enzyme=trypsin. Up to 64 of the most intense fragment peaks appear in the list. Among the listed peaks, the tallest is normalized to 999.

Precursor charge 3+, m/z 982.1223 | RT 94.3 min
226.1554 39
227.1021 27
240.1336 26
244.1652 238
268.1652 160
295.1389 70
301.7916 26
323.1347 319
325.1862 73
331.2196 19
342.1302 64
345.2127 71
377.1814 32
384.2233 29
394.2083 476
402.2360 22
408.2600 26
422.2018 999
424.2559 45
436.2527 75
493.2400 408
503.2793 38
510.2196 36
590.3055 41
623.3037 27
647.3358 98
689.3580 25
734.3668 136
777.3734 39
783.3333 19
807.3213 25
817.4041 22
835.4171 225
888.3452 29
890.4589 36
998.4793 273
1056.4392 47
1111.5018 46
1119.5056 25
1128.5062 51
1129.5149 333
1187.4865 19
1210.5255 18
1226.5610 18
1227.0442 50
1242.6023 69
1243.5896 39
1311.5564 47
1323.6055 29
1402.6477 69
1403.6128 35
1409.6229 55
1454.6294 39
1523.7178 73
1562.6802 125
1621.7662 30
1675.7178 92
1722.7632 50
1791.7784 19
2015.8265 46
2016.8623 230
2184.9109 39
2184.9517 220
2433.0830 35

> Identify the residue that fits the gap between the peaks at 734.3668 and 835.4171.
Measured gap 101.0503 versus residue mass 101.0477: a match to threonine (T).

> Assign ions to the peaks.
422.2018 b4, 394.2083 a4, 493.2400 b5, 1129.5149 y11, 323.1347 b3, 998.4793 y10, 244.1652 y2, 2016.8623 y18, 835.4171 y9, 2184.9517 y20, 268.1652 int PVA, 734.3668 y8, 1562.6802 y14, 647.3358 y7, 436.2527 int PVAPA, 345.2127 y3, 295.1389 a3, 1402.6477 y13, 1242.6023 y12, 342.1302 int PED, 1128.5062 y21(2+), 1111.5018 y11-H2O, 590.3055 y6, 226.1554 y2-H2O, 503.2793 y5, 510.2196 int PAPED, 384.2233 y4-H2O, 623.3037 int PAPEDL, 227.1021 int PE, 240.1336 int APA, 689.3580 b7, 1119.5056 y21-H2O(2+), 402.2360 y4, 817.4041 y9-H2O, 1226.5610 y23(2+)

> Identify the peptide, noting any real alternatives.
[-17.0265]-QNPVAPVAPAPEDLC[+57.0215]C[+57.0215]IMYTSGSTGTPK
Confidence: 0.99

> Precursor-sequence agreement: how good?
With a calculated m/z of 982.1224, the error comes to -0.1 ppm.

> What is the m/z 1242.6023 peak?
m/z 1242.6023, ion y12, the last 12 residues (IMYTSGSTGTPK), charge 1+.

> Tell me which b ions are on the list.
b3, b4, b5 and b7.